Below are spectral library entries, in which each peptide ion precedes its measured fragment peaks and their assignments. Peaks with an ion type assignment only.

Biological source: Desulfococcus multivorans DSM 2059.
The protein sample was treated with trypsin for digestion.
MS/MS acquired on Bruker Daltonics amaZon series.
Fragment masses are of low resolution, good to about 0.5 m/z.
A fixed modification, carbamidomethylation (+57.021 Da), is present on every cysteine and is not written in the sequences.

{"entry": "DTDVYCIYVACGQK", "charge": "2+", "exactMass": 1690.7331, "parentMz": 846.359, "peakList": [[332.12, 24, "b_3 or y_3"], [403.17, 9, "a_4"], [431.11, 21, "b_4"], [492.23, 77, "y_4"], [545.24, 6, "y_5-H2O"], [563.26, 90, "y_5"], [594.10, 20, "b_5"], [662.33, 54, "y_6"], [754.11, 7, "b_6"], [825.36, 55, "y_7"], [837.83, 100, "precursor-H2O++"], [838.29, 57, "precursor-NH3++"], [867.30, 40, "b_7"], [938.51, 44, "y_8"], [1002.41, 11, "a_8"], [1012.43, 7, "b_8-H2O"], [1030.34, 21, "b_8"], [1031.38, 16, "b_8 isotope"], [1098.56, 50, "y_9"], [1111.47, 17, "b_9-H2O"], [1129.51, 74, "b_9"], [1183.42, 7, "b_10-NH3"], [1200.53, 54, "b_10"], [1261.64, 41, "y_10"], [1360.59, 35, "y_11"], [1545.70, 8, "b_13"]]}
Assignment confidence: 0.99

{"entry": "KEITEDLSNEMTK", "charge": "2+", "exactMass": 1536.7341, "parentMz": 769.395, "peakList": [[240.03, 14, "b_2-H2O"], [353.23, 14, "b_3-H2O"], [371.23, 18, "b_3"], [601.34, 30, "b_5"], [622.29, 16, "y_5"], [709.35, 27, "y_6"], [716.38, 100, "b_6"], [717.36, 38, "b_6 isotope"], [760.53, 77, "precursor-H2O++"], [822.45, 96, "y_7"], [823.42, 59, "y_7 isotope"], [829.50, 18, "b_7"], [920.42, 17, "y_8-NH3"], [937.46, 26, "y_8"], [1066.64, 14, "y_9"], [1159.51, 14, "b_10"], [1290.72, 14, "b_11"], [1391.73, 20, "b_12"], [1409.71, 24, "y_12"]]}
Assignment confidence: 0.99

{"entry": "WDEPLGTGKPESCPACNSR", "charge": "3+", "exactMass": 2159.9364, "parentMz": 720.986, "peakList": [[301.97, 8, "b_2"], [431.08, 24, "b_3"], [476.17, 7, "y_8++"], [589.50, 9, "y_10++"], [620.73, 6, "y_17+++"], [641.27, 6, "b_5"], [649.41, 12, "b_12++"], [681.73, 69, "y_12++"], [704.37, 24, "y_6"], [732.21, 6, "y_13++"], [761.33, 16, "y_14++"], [856.80, 7, "y_16-H2O++"], [866.36, 100, "y_16++"], [930.38, 35, "y_17++"], [967.41, 8, "b_9-NH3"], [987.92, 9, "y_18++"]]}
Assignment confidence: 0.99

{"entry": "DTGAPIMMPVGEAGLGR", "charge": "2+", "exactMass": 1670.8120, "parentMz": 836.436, "peakList": [[256.09, 4, "b_3-H2O"], [537.21, 4, "b_6-H2O"], [555.18, 7, "b_6"], [659.21, 8, "y_7"], [664.35, 100, "y_13++"], [668.23, 4, "b_7-H2O"], [686.03, 13, "b_7"], [699.81, 24, "y_14++"], [758.38, 11, "y_8"], [799.41, 13, "b_8-H2O"], [817.28, 24, "b_8"], [855.42, 30, "y_9"], [914.40, 2, "b_9"], [986.58, 12, "y_10"], [1013.62, 3, "b_10"], [1199.60, 3, "b_12"]]}
Assignment confidence: 0.99

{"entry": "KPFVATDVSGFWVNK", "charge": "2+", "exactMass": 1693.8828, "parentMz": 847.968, "peakList": [[226.08, 28, "b_2"], [546.30, 44, "y_4"], [612.41, 20, "y_11++"], [735.42, 20, "y_13++"], [759.36, 65, "b_7"], [760.42, 26, "b_7 isotope"], [783.90, 52, "y_14++"], [830.45, 22, "a_8"], [837.55, 83, "y_7"], [936.48, 82, "y_8"], [937.53, 58, "y_8 isotope"], [945.55, 32, "b_9"], [1051.55, 23, "y_9"], [1131.50, 26, "b_11-H2O"], [1132.56, 28, "b_11-NH3"], [1417.65, 24, "b_13-NH3"], [1469.77, 100, "y_13"], [1470.89, 52, "y_13 isotope"]]}
Assignment confidence: 0.99

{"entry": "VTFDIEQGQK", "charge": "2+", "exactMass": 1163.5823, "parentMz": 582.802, "peakList": [[147.03, 16, "y_1"], [173.03, 11, "a_2"], [200.96, 32, "b_2"], [330.18, 22, "b_3-H2O"], [332.18, 34, "y_3"], [443.33, 5, "y_4-NH3"], [460.30, 34, "y_4"], [463.25, 16, "b_4"], [464.27, 6, "b_4 isotope"], [482.75, 100, "y_8++"], [533.31, 11, "y_9++"], [558.30, 14, "b_5-H2O"], [559.27, 7, "b_5-H2O isotope"], [571.31, 10, "y_5-H2O"], [576.34, 54, "b_5"], [589.33, 7, "y_5"], [687.33, 6, "b_6-H2O"], [702.42, 16, "y_6"], [703.34, 7, "y_6 isotope"], [705.33, 27, "b_6"], [815.40, 4, "b_7-H2O"], [817.44, 41, "y_7"], [833.45, 16, "b_7"], [834.38, 9, "b_7 isotope"], [890.45, 5, "b_8"], [947.47, 5, "y_8-NH3"], [964.51, 88, "y_8"], [1000.58, 5, "b_9-H2O"], [1001.41, 7, "b_9-NH3"], [1002.48, 5, "b_9-NH3 isotope"], [1018.50, 73, "b_9"]]}
Assignment confidence: 0.99